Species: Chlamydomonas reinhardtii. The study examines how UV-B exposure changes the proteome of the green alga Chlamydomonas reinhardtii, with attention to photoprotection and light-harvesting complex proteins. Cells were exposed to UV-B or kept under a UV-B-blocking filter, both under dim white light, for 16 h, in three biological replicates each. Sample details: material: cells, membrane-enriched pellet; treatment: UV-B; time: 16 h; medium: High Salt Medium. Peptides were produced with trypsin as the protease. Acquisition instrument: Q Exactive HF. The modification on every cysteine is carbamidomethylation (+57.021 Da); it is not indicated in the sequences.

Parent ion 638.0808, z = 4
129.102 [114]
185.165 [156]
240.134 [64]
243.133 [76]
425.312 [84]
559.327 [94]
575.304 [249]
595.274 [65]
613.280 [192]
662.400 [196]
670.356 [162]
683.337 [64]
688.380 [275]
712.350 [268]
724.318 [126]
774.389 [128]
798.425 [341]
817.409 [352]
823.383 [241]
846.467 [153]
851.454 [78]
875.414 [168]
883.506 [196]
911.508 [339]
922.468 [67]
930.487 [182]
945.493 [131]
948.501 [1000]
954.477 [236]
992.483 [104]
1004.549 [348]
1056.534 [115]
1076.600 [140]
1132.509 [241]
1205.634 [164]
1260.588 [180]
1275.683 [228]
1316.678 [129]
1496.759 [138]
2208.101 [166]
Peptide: VLEPKEEEVYQEKPYIGKEEL (99%)
PTMs: none
Elemental formula: C116H181N25O39
Precursor error: -0.3 ppm
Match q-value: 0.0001
Source protein: 40S ribosomal protein S3 (CHLRE_02g102250v5, A0A2K3E2C7)
Neutral mass: 2548.294 Da
Matched peaks:
575.304  y5
688.380  y6
851.454  y7
948.501  y8
1076.600  y9
1205.634  y10
1496.759  y12
798.425  y13++
2208.101  y18
817.409  y20+++
954.477  b8
243.133  y2-H2O
930.487  y8-H2O
1316.678  y11-NH3
922.468  b15-H2O++
185.165  a2
613.280  internal-PKEEE
712.350  internal-PKEEEV